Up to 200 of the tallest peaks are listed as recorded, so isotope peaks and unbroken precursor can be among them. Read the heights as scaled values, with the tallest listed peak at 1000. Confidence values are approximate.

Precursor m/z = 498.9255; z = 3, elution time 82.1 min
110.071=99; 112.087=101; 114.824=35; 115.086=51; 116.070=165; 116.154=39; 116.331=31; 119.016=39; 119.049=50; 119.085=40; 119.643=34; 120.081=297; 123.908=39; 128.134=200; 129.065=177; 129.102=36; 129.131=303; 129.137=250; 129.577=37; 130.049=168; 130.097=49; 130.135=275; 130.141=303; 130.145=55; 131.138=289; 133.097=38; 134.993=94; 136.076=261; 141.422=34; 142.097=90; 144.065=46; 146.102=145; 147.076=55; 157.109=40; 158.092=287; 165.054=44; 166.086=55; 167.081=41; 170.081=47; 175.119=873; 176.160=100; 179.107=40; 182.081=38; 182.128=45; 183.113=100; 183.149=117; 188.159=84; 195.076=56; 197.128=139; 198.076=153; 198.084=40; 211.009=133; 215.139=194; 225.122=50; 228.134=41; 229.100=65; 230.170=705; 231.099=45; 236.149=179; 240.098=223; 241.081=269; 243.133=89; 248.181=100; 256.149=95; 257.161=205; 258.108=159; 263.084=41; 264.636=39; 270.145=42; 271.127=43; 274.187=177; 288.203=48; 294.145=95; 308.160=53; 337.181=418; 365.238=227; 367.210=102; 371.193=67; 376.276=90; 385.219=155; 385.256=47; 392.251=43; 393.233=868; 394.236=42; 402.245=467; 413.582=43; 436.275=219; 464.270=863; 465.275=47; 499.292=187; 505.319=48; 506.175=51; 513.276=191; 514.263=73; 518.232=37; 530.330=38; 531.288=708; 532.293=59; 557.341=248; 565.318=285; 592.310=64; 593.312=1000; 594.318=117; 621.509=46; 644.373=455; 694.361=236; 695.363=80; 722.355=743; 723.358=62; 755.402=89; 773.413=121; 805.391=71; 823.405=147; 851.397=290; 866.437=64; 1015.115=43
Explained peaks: {"593.312": "b(3)", "175.119": "y(1)", "393.233": "b(1)", "464.270": "b(2)", "722.355": "b(4)", "531.288": "y(4)", "230.170": "whole tag", "402.245": "y(3)", "644.373": "y(5)", "130.141": "reporter ion", "129.131": "reporter ion", "851.397": "b(5)", "131.138": "reporter ion", "158.092": "y(1)-NH3", "565.318": "a(3)", "130.135": "reporter ion", "136.076": "imm Y", "129.137": "reporter ion", "694.361": "a(4)", "365.238": "a(1)", "240.098": "internal-EQ-H2O", "436.275": "a(2)", "257.161": "y(2)-NH3", "128.134": "reporter ion", "215.139": "internal-EL-CO", "513.276": "y(4)-H2O", "274.187": "y(2)", "258.108": "internal-EQ", "385.219": "y(3)-NH3", "823.405": "a(5)", "773.413": "y(6)", "594.318": "b(3) iso1", "112.087": "imm R-NH3", "755.402": "y(6)-H2O", "243.133": "internal-EL", "695.363": "a(4) iso1", "514.263": "y(4)-NH3", "371.193": "internal-LEQ", "723.358": "b(4) iso1", "532.293": "y(4) iso1", "130.145": "reporter ion", "225.122": "internal-EL-H2O", "465.275": "b(2) iso1", "394.236": "b(1) iso1", "228.134": "internal-QV", "157.109": "y(1)-H2O"}
Peptide call: [+229.1629]-YAEEELEQVR [near certain, 99%]
PTMs: a TMT 6/10/11-plex tag on the N-terminus; Chemical formula: C62[13C]4H104N15[15N]O23; Bond coverage: 9 of 9; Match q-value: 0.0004; Protein's organism: Homo sapiens; Observed mass: 1493.755 Da; Order not shown by the fragments: none

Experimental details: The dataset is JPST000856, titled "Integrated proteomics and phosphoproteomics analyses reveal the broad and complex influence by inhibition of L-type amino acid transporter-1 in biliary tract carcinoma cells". The sample was prepared from Homo sapiens. Digest: trypsin. Recorded on Q Exactive.